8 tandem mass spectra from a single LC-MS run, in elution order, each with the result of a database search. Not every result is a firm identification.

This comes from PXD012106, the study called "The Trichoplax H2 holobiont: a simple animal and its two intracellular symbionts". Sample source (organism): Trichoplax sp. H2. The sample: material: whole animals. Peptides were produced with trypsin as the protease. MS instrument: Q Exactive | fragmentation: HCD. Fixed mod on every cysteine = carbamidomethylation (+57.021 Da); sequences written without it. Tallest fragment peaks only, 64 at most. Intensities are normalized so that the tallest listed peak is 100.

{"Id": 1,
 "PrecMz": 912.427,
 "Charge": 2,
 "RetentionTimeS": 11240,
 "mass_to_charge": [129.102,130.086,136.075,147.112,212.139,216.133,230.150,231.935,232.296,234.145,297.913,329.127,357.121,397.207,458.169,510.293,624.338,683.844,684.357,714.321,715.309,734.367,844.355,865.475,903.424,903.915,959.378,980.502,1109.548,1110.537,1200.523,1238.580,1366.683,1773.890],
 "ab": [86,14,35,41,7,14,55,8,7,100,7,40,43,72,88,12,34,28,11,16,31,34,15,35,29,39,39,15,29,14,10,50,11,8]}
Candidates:
1) CN[Ammonia-loss]VTKEEDLQNLYSK	likely
Marked peaks:
  129.102 y1-H2O
  130.086 y1-NH3
  136.075 Y immonium
  147.112 y1
  212.139 int(TK-H2O)
  216.133 y2-H2O
  230.150 int(TK)
  234.145 y2
  329.127 a3
  357.121 b3
  397.207 y3
  458.169 b4
  510.293 y4
  624.338 y5
  683.844 y11++
  714.321 b12++
  715.309 b6
  734.367 y12++
  844.355 b7
  865.475 y7
  903.424 prec-H2O++
  903.915 prec-NH3++
  959.378 b8
  980.502 y8
  1109.548 y9
  1200.523 b10
  1238.580 y10
  1366.683 y11

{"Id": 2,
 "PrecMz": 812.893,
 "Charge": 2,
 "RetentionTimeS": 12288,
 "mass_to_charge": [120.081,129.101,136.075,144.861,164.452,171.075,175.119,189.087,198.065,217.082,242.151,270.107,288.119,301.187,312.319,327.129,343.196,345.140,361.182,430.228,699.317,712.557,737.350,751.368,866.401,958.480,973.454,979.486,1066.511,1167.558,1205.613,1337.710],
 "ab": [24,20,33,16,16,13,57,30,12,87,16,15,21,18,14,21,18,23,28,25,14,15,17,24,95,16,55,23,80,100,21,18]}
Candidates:
1) SEAGLTSLN[Deamidated]NYLADR	probable
Backbone bonds with an ion: 10 of 14
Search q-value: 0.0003
Marked peaks:
  136.075 Y immonium
  175.119 y1
  189.087 a2
  217.082 b2
  242.151 int(AGL)
  270.107 b3-H2O
  288.119 b3
  327.129 b4-H2O
  343.196 int(AGLT)
  345.140 b4
  361.182 y3
  751.368 y6
  866.401 y7
  979.486 y8
  1066.511 y9
  1167.558 y10

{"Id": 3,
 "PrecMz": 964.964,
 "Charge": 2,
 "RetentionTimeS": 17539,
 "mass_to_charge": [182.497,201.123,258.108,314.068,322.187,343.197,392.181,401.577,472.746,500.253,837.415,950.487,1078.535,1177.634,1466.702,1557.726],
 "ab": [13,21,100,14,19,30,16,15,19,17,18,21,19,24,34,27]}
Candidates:
1) LYDASSDVQILTDADFR	probable
Backbone bonds with an ion: 7 of 16
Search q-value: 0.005
Marked peaks:
  322.187 y2
  392.181 b3
  837.415 y7
  950.487 y8
  1078.535 y9
  1177.634 y10
  1466.702 y13

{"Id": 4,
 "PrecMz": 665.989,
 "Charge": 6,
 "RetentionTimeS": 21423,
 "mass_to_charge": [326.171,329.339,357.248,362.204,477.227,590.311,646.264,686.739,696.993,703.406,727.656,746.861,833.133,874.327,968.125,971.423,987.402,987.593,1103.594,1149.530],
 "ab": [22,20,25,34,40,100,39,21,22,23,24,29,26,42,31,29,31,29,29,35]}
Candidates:
1) ISDASGDLETTEVDEKPLKYEHLDHNDSFILDTGGK picked at isotope +2	possible
Marked peaks:
  362.204 y4
  477.227 y5
  590.311 y6
  646.264 b7
  696.993 y18+++
  703.406 y7
  971.423 b10-H2O
  1149.530 y11-NH3

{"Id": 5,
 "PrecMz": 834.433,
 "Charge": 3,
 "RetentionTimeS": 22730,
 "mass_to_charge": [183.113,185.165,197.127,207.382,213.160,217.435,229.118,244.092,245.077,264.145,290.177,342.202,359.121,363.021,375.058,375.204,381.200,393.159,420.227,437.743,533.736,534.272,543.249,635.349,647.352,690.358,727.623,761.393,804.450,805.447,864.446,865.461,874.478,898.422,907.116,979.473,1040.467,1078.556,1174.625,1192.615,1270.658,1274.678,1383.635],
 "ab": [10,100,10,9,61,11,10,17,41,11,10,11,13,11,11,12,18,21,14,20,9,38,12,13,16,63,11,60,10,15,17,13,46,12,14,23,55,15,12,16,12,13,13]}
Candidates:
1) LVEYDFDKVVVNVDTQFQNVK picked at isotope +2	probable
Backbone bonds with an ion: 7 of 20
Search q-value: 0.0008
Marked peaks:
  185.165 a2
  213.160 b2
  342.202 b3
  635.349 y5
  864.446 y7
  979.473 y8
  1078.556 y9
  1192.615 y10

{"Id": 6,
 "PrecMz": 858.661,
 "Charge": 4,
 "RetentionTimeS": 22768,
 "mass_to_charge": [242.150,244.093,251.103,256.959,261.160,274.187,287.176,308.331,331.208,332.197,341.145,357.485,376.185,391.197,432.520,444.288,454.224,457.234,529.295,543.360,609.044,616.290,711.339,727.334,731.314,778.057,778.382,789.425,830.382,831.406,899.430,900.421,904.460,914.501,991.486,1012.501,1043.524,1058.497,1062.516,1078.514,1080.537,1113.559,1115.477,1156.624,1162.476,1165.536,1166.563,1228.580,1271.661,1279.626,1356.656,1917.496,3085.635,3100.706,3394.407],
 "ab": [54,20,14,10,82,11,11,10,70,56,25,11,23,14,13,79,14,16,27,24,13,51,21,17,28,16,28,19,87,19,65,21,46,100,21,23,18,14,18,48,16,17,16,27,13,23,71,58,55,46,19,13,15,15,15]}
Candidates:
1) LNYAIANKDEFPQDIEQFGASSSDDMVIGVR picked at isotope +2	likely
2) LNYAIANKDEFPQDIEQ[Deamidated]FGASSSDDMVIGVR picked at isotope +1	unlikely
3) LNYAIANKDEFPQ[Deamidated]DIEQFGASSSDDMVIGVR picked at isotope +1	unlikely
Either deamidation, or the instrument picked a heavier isotope.
Marked peaks under the best match:
  274.187 y2
  331.208 y3
  341.145 int(PQD)
  391.197 b3
  444.288 y4
  543.360 y5
  789.425 y7
  904.460 y8
  991.486 y9
  1078.514 y10
  1165.536 y11
  1279.626 b11

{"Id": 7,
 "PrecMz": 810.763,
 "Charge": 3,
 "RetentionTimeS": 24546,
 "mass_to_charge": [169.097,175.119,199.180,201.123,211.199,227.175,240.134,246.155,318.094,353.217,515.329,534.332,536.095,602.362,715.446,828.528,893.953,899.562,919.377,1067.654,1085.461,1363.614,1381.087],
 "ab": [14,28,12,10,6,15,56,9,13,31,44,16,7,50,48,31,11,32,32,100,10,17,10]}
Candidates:
1) AQGPDYSEAPSFLPAAILSGVLAR	probable
Backbone bonds with an ion: 9 of 23
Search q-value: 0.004
Marked peaks:
  169.097 int(AP)
  175.119 y1
  199.180 int(IL-CO)
  201.123 int(LS)
  227.175 int(IL)
  240.134 int(PAA)
  246.155 y2
  353.217 int(LPAA)
  515.329 y5
  534.332 y11++
  602.362 y6
  715.446 y7
  828.528 y8
  899.562 y9
  919.377 b9
  1067.654 y11
  1085.461 b11-H2O
  1363.614 b13

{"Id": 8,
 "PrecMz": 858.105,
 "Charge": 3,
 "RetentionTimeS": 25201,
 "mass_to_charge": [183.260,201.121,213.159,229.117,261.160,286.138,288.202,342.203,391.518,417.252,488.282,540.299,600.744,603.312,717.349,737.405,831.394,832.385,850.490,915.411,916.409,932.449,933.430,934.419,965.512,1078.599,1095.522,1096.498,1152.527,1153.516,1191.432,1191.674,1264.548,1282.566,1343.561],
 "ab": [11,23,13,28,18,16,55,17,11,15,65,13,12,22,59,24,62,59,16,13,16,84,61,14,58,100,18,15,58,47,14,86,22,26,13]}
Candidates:
1) EMLIHLIDLLVEGYTN[Deamidated]NDAEIR	probable
2) EMLIHLIDLLVEGYTNN[Deamidated]DAEIR	unlikely
The peaks do not settle the modification site.
Backbone bonds with an ion: 15 of 21
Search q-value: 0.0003
Marked peaks under the best match:
  213.159 int(LV)
  229.117 int(ID)
  286.138 int(VEG)
  288.202 y2
  342.203 int(LID)
  417.252 y3
  488.282 y4
  603.312 y5
  717.349 y6
  737.405 b6
  832.385 y7
  850.490 b7
  915.411 y8-H2O
  916.409 y8-NH3
  933.430 y8
  965.512 b8
  1078.599 b9
  1096.498 y9
  1153.516 y10
  1191.674 b10
  1264.548 y11-H2O
  1282.566 y11